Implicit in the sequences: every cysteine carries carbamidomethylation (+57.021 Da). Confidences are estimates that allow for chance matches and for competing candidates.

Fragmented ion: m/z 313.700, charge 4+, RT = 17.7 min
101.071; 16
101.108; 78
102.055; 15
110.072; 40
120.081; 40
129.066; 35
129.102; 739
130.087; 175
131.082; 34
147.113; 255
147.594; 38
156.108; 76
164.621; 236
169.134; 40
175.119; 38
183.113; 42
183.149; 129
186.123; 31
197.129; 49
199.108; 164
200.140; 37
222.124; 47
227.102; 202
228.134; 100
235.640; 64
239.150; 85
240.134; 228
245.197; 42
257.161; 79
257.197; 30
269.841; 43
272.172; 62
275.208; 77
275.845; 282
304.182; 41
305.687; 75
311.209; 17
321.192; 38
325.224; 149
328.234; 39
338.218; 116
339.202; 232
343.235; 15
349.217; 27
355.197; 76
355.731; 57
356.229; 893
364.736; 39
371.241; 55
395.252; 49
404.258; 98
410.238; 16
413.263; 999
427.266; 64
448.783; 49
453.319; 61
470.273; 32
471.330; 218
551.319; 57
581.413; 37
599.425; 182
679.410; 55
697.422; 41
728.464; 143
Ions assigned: 101.071: imm Q; 101.108: a1; 102.055: imm E; 120.081: b2-H2O^2; 129.102: y1-H2O; 130.087: y1-NH3; 147.113: y1; 169.134: internal PV-CO; 197.129: internal PV; 199.108: internal PE-CO; 200.140: internal QV-CO; 227.102: internal PE; 228.134: internal QV; 239.150: b2-H2O; 240.134: b2-NH3; 257.161: b2; 257.197: y2-H2O; 275.208: y2; 275.845: y7^3; 325.224: internal KPV; 328.234: a3; 338.218: b3-H2O; 339.202: b3-NH3; 355.197: internal PEK; 355.731: y6-H2O^2; 356.229: b3; 364.736: y6^2; 404.258: y7-H2O^2; 410.238: b4-NH3; 413.263: y7^2; 427.266: b4; 448.783: y8^2; 453.319: y4-H2O; 471.330: y4; 551.319: internal PEKPV; 599.425: y5; 679.410: internal PEKPVK; 728.464: y6
Potential peptides:
  KQVAPEKPVKK [99%]
Formula: C57H102N16O15; Calculated mass: 1250.7711 Da; Backbone bonds with an ion: 8 of 10; Species: Homo sapiens; Measured neutral mass: 1250.771 Da; Stretches of unproven order: K1-Q2, P8-V9

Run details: Organism: Homo sapiens. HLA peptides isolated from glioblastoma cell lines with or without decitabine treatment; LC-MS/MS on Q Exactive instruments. Sample details: material: glioblastoma cell line cells. Fragmentation method: HCD.